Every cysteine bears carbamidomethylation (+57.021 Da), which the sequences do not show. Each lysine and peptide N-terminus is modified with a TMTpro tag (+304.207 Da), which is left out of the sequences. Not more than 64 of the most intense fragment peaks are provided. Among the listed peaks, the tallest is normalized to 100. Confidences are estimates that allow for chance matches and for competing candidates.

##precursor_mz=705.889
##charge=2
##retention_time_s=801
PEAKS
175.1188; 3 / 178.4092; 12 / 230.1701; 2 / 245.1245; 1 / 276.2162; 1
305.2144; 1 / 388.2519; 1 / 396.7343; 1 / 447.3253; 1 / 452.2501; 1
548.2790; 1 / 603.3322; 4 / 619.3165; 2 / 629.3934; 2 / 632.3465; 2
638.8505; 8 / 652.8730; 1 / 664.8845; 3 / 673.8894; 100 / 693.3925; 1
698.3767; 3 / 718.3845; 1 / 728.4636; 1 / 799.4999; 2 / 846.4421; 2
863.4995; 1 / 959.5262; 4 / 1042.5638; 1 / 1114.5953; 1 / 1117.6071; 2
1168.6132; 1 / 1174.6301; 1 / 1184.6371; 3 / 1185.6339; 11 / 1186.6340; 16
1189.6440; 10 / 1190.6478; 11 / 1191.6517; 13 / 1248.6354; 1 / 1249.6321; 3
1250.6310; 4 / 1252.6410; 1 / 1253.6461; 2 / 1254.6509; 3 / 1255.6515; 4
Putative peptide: M[+15.9949]LQVASQASR
Match confidence: probable, 90%
Could also be: none found
Backbone bonds with an ion: 6 of 9; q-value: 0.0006; Protein match: WW domain-binding protein 2 (WBP2, Q969T9); Order not shown by the fragments: S6-S9
What each peak is: 175.1188 (y1) | 548.2790 (y5) | 619.3165 (y6) | 718.3845 (y7) | 846.4421 (y8) | 959.5262 (y9) | 452.2501 (b1) | 693.3925 (b3) | 863.4995 (b5) | 245.1245 (y2-17) | 629.3934 (b3-64) | 728.4636 (b4-64) | 799.4999 (b5-64) | 673.8894 (p-64(2+)) | 305.2144 (whole tag)

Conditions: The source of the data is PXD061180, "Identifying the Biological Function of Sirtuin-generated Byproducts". Biological source: Homo sapiens. The sample: strain: HCT116; material: cell lysate; extract: soluble fraction after 48-58 °C heat gradient; multiplexed treatments: water control, O-acetyl-ADP-ribose, ADP-ribose, nicotinamide, NAD, AMP (1 mM each). The sample was digested using trypsin. The instrument in this experiment was Orbitrap Fusion Lumos; ions were fragmented by HCD.